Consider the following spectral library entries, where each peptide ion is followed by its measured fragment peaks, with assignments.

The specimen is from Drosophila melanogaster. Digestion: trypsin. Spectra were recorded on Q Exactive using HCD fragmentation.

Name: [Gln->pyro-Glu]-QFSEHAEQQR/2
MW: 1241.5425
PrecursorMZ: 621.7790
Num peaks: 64
101.071 25 immonium Q
102.055 11 immonium E
110.071 70 immonium H
115.087 7
120.081 30 immonium F
129.066 19
129.102 49
130.086 19
136.076 11
143.081 7
143.118 28
147.113 31
171.113 19
175.119 25 y_1
183.054 9
183.113 35
185.092 8
186.087 11
199.071 7
200.139 9
214.118 7
225.100 10
226.118 15
228.134 100
230.113 13
231.114 10 a_2
244.092 16
244.129 11
249.098 7
261.155 48
269.124 7
279.134 29
297.119 11
299.171 10
303.176 7 y_2
358.135 9
360.224 20
384.690 23 y_6++
396.186 11
431.235 10 y_3
471.220 10
474.266 32
525.228 13
542.257 11
545.293 10
560.278 18 y_4
584.244 11 a_5
587.350 14
612.237 16 b_5
613.256 7
631.316 40 y_5
684.342 7
701.392 28
738.336 8
755.358 7
768.374 17 y_6
777.380 6
812.420 6
830.436 18
927.452 11
944.479 44
998.500 9
1015.516 40
1017.540 9
Probability correct: 0.99

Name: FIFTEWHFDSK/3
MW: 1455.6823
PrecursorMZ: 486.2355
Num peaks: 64
102.056 3 immonium E
103.055 2
110.071 10 immonium H
114.091 1
120.081 100 immonium F
120.114 1
128.071 2
129.102 13 y_1-H2O
130.065 3
130.086 7 y_1-NH3
133.086 2
136.076 6
143.081 7
147.113 9 y_1
159.092 9 immonium W
159.112 3
173.129 2
175.119 3
176.107 9
199.180 2
200.118 2
201.122 3
203.103 2
204.134 3
213.087 1
216.135 3 y_2-H2O
221.129 9 internal FT-CO
231.114 8 internal FT-H2O
233.165 37 a_2
234.145 18 y_2
249.122 4 internal FT
253.118 2
261.160 4 b_2
285.134 2 internal HF
319.162 3
324.147 4 internal WH
341.244 2
349.172 3 y_3
360.155 3
382.150 2
400.162 4 internal HFD
410.191 1 y_6++
451.084 2
453.185 3 internal EWH
469.097 4
480.332 2
496.240 6 y_4
525.237 2 y_8++
554.236 2 internal TEWH
555.231 1
586.240 3 internal WHFD
601.398 2
615.285 1 y_5-H2O
633.299 9 y_5
644.739 1
673.303 2
701.302 2
816.328 2
819.376 6 y_6
930.414 2 y_7-H2O
948.417 5 y_7
963.395 4
1049.472 4 y_8
1050.456 2
Probability correct: 0.99

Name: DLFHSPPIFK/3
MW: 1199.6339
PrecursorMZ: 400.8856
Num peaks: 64
110.072 29 immonium H
114.092 4
120.081 38 immonium F
128.107 6
129.055 4
129.102 25 y_1-H2O
130.086 16 y_1-NH3
133.086 5
136.076 9
141.102 13
143.082 9
147.113 30 y_1
156.102 8
157.097 4
159.092 7
162.091 16
166.061 7
166.086 4
170.060 5
175.119 8
183.113 10
183.149 8 internal PI-CO
184.096 5
185.115 6
192.102 7
198.112 8
201.123 100 a_2
211.144 6 internal PI
212.119 5
216.122 4
225.098 9 internal HS
229.117 7 b_2
257.140 10 internal FH-CO
260.196 4
264.134 4 internal SPP-H2O
268.107 11
270.155 7
276.171 4 y_2-H2O
282.144 5 internal SPP
285.134 42 internal FH
294.181 28 y_2
308.197 7 internal PPI
354.157 4 internal FHS-H2O
371.160 10
372.167 11 internal FHS
381.143 4
395.230 5 internal SPPI
404.229 7 y_7-H2O++
407.265 6 y_3
413.234 13 y_7++
416.262 6
430.303 4
441.223 5
455.269 5
473.275 3
477.763 5 y_8-H2O++
478.273 5
486.766 4 y_8++
504.317 17 y_4
531.289 4
542.294 4
601.371 18 y_5
602.354 9
688.402 24 y_6
Probability correct: 0.99

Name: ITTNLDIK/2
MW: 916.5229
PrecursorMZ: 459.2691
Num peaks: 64
101.071 13
102.055 12
110.071 33
120.081 43
129.066 10
129.102 66 y_1-H2O
130.086 34 y_1-NH3
136.076 21
142.123 55
143.081 24
143.118 10
147.113 68 y_1
152.107 10
167.055 11
169.133 16
171.076 9
171.112 10
173.128 19
175.120 36
185.165 14
187.144 83 a_2
188.103 20
197.128 26 b_2-H2O
198.087 13
199.180 9
201.122 22
203.102 13
211.071 10
215.139 52 b_2
216.098 52
228.134 21
242.186 9 y_2-H2O
260.197 100 y_2
284.160 12
299.061 9
299.135 8 internal TTN-H2O
317.146 9 internal TTN
329.180 13 internal TNL
343.161 29 internal NLD
375.224 31 y_3
384.716 19
426.198 10
427.180 9
444.208 47 internal TNLD
473.285 23
474.286 25
488.305 17 y_4
509.237 25
510.226 12
527.242 8
545.255 31
585.319 9 y_5-NH3
586.367 17
587.368 32
602.352 27 y_5
632.327 9
658.338 9 b_6
699.445 9
700.453 24
703.398 76 y_6
706.366 9
768.422 9
786.434 10 y_7-H2O
804.445 84 y_7
Probability correct: 0.99

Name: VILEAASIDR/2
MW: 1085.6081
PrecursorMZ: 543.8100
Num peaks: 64
101.071 14
102.055 17 immonium E
104.053 9
110.072 39
113.071 10
115.087 11
120.081 59
124.039 42
129.102 44
130.086 20
136.076 40
141.066 13
143.081 16
147.113 42
157.133 37
159.092 8
159.112 11
169.133 10
173.128 18
175.119 63 y_1
182.081 13
183.113 15
185.129 14
185.165 100 a_2
187.107 8
187.144 10
188.038 17
197.128 10
199.180 12
200.139 44
201.123 14
205.064 12
207.112 9
213.159 63 b_2
215.139 26
227.175 9
228.134 17
229.116 9
233.129 9
241.097 29
242.150 9
243.133 21
244.165 9
253.118 9
260.197 13
261.155 10
278.153 14
310.176 10
314.171 9 internal LEA
374.241 8
438.272 9
490.260 20 y_4
493.189 12
561.298 26 y_5
632.336 64 y_6
657.402 10
731.391 14
761.378 59 y_7
786.451 10
860.434 20
874.462 93 y_8
878.421 8
883.423 21
901.476 26
Probability correct: 0.99

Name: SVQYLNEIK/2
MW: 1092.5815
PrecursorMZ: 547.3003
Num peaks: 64
101.071 22 immonium Q
102.055 2 immonium E
110.072 8
114.092 6
120.081 7
129.102 12 y_1-H2O
130.086 8 y_1-NH3
136.076 9 immonium Y
141.102 2
143.081 4
147.113 15 y_1
159.113 100 a_2
173.128 7
175.119 4
187.108 23 b_2
187.143 3
199.180 3
201.123 14
204.134 2
215.139 3
216.098 2 internal NE-CO
221.128 2
226.082 2 internal NE-H2O
228.134 7 internal VQ
229.117 3
244.092 11 internal NE
246.123 2
247.107 8
248.070 4
249.159 2 internal YL-CO
260.197 13 y_2
264.134 5 internal QY-CO
271.107 2
274.118 2
277.154 2 internal YL
286.139 3
292.128 3 internal QY
315.166 7 b_3
340.151 2
351.176 2
357.177 12 internal LNE
371.229 5 y_3-H2O
387.201 2
388.186 3
389.238 3 y_3
391.198 4 internal VQY
405.212 3 internal QYL
445.242 13 y_7-H2O++
486.256 4 y_4-NH3
501.242 2
502.230 3
503.217 2
503.282 15 y_4
520.240 7 internal YLNE
616.366 14 y_5
630.288 7
631.274 10
648.296 2
743.374 2
779.430 17 y_6
865.540 2
889.477 4 y_7-H2O
890.464 14 y_7-NH3
907.487 11 y_7
Probability correct: 0.99